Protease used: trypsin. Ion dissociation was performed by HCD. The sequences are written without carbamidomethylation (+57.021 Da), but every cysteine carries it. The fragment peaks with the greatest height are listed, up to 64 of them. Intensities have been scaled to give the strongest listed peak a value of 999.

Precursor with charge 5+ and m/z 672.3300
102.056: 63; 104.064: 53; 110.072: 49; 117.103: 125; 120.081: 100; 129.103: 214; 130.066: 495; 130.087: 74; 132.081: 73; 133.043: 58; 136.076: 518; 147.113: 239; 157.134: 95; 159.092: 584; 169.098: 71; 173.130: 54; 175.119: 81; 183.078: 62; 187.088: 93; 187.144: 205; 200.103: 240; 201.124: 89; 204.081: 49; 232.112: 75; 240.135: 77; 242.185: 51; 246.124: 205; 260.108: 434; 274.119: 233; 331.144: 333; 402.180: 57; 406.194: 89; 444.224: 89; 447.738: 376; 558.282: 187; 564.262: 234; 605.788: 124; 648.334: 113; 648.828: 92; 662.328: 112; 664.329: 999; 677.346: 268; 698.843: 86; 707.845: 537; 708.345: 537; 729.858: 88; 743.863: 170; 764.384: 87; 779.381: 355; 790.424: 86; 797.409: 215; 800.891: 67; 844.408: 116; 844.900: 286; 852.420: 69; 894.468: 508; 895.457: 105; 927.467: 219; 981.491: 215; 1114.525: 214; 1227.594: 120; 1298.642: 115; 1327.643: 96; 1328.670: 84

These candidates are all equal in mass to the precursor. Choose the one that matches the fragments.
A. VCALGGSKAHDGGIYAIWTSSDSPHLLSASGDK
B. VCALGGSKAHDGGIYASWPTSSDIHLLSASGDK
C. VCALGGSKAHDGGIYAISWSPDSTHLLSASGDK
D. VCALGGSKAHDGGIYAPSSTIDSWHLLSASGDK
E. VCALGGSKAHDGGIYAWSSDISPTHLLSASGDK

Option: C; peptide: VCALGGSKAHDGGIYAISWSPDSTHLLSASGDK. Matched ions (b and y): 14 for A, 14 for B, 19 for C, 14 for D and 14 for E.

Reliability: 99%
Fragment annotation: 147.11 y1; 406.19 y4; 564.26 y6; 677.35 y7; 790.42 y8; 558.28 y11 2+; 1327.64 y13; 664.33 y13 2+; 707.85 y14 2+; 800.89 y15 2+; 844.41 y16 2+; 260.11 b2; 331.14 b3; 444.22 b4; 981.49 b10; 605.79 b13 2+; 662.33 b14 2+; 743.86 b15 2+; 779.38 b16 2+; 129.10 y1-H2O; 130.09 y1-NH3; 274.12 y6-NH3 2+; 698.84 y14-H2O 2+; 927.47 y18-H2O 2+; 232.11 a2; 173.13 internal-IS-CO; 201.12 internal-IS; 402.18 internal-CALG; 110.07 H immonium; 133.04 C(cam) immonium; 136.08 Y immonium; 159.09 W immonium; 708.35 y14 2+ M+1